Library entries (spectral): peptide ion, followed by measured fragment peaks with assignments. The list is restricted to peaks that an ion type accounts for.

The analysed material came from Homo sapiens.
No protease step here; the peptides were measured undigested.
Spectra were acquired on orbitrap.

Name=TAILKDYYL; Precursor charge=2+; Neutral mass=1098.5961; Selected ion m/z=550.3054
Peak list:
(927.519,11) <y7>
(814.434,26) <y6>
(805.447,20) <b7>
(796.429,10) <y6-H2O>
(701.349,20) <y5>
(683.337,12) <y5-H2O>
(642.379,8) <b6>
(570.255,11) <internal-KDYY>
(520.277,8) <internal-LKDY>
(470.295,8) <internal-ILKD>
(442.159,6) <internal-DYY>
(407.194,7) <internal-KDY>
(295.166,8) <y2>
(286.177,15) <b3>
(242.186,6) <internal-LK>
(173.093,52) <b2>
(145.098,65) <a2>
(136.076,59) <imm(Y)>
(132.102,45) <y1>
(86.097,100) <imm(L/I)>
(84.081,21) <imm(K-NH3)>
ID confidence: 0.99

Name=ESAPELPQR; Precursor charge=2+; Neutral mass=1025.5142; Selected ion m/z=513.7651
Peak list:
(739.411,100) <y6>
(721.400,4) <y6-H2O>
(642.358,13) <y5>
(400.231,30) <y3>
(383.203,3) <y3-NH3>
(340.190,5) <internal-PEL>
(288.119,2) <b3>
(270.107,4) <b3-H2O>
(227.103,19) <internal-PE>
(217.082,3) <b2>
(199.108,6) <internal-PE-CO>
(199.072,10) <b2-H2O>
(189.087,3) <a2>
(175.120,10) <y1>
(102.056,4) <a1>
(101.072,2) <imm(Q)>
(86.097,10) <imm(L/I)>
(84.045,3) <imm(E-H2O)>
ID confidence: 0.99